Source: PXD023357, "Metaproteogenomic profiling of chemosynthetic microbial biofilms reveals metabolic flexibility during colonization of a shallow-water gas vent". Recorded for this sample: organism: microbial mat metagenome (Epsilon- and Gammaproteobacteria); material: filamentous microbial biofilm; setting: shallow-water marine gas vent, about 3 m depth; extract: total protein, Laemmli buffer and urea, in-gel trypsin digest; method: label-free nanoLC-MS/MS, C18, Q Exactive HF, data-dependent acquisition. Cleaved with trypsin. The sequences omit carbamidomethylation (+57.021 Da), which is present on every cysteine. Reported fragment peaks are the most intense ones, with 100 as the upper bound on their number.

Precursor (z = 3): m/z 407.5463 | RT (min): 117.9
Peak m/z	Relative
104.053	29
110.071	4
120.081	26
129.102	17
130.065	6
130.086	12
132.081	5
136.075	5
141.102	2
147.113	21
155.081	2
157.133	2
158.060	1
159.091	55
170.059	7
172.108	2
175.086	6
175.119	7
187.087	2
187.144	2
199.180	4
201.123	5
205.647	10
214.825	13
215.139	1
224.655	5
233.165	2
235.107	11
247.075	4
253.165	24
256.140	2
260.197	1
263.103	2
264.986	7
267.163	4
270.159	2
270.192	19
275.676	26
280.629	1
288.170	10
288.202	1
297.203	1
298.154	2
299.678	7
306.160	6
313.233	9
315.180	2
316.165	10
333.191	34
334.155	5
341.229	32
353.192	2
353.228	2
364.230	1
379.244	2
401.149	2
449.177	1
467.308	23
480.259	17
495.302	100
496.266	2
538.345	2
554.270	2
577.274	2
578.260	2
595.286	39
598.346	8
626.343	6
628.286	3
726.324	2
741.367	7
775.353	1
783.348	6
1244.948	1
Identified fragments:
imm. M: 104.053
imm. F: 120.081
y1-H2O: 129.102
y1-NH3: 130.086
y1: 147.113
int(PG): 155.081
imm. W: 159.091
int(DF-CO): 235.107
int(MD): 247.075
b2-NH3: 253.165
int(DF): 263.103
b2: 270.192
int(FW-CO): 306.160
a3: 313.233
y2-H2O: 315.180
y2-NH3: 316.165
y2: 333.191
int(FW): 334.155
b3: 341.229
int(PGMD): 401.149
int(DFW): 449.177
a5: 467.308
y3: 480.259
b5: 495.302
y9++: 554.270
y4-H2O: 577.274
y4-NH3: 578.260
y4: 595.286
a6: 598.346
b6: 626.343
y5: 726.324
b7: 741.367
y6: 783.348
Possible peptides:
* LRAPGMDFWK [0.99]
Chemical formula: C57H85N15O13S | Precursor mass error: -0.1 ppm | Share of listed intensity explained: 76% | Backbone bonds with an ion: 9 of 9 | Neutral mass: 1219.617 Da | Order taken from the database: none